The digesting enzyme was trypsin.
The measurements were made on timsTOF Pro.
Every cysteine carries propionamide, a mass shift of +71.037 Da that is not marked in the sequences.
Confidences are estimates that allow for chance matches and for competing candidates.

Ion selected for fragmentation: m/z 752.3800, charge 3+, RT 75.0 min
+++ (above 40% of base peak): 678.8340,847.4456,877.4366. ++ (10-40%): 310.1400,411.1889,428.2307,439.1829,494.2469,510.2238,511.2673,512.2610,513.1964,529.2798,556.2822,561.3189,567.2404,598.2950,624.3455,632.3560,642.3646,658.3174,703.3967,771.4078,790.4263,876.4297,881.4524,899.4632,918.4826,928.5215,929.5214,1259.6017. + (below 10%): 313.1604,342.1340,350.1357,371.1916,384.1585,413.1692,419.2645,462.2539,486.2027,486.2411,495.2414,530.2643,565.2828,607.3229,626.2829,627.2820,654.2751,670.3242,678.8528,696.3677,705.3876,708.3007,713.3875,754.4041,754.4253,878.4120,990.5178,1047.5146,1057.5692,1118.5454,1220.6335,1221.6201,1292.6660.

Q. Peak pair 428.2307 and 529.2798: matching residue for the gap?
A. The separation is 101.0491, consistent with threonine (T) at residue mass 101.0477.

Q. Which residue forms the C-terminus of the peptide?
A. R (arginine).

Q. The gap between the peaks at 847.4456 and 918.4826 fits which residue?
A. Observed difference: 71.0370. Matching residue: alanine (A). Residue mass: 71.0371.

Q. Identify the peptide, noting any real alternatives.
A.
* QIWTLEQPPDEAGSAAVCLR (confidence 99%)

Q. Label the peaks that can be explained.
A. internal-PPD = 310.1400; internal-LEQ = 371.1916; internal-PDEA = 413.1692; b3 = 428.2307; internal-PPDE = 439.1829; y3 = 462.2539; internal-PPDEA = 510.2238; b4-18 = 511.2673; b4 = 529.2798; internal-WTLE = 530.2643; y4 = 561.3189; internal-PPDEAG = 567.2404; b5-18 = 624.3455; y5 = 632.3560; b5 = 642.3646; y13-17^2 = 670.3242; y13^2 = 678.8340; y6 = 703.3967; b6 = 771.4078; y7 = 790.4263; y8 = 847.4456; b7-18 = 881.4524; b7 = 899.4632; y9 = 918.4826; y10 = 1047.5146; y12 = 1259.6017
Likely interfering peptide: YGYEIPVDMLCK, 2+, precursor 751.36. Ions: b3 = 384.1585; b4 = 513.1964; y4 = 565.2828; b5 = 626.2829; y7 = 876.4297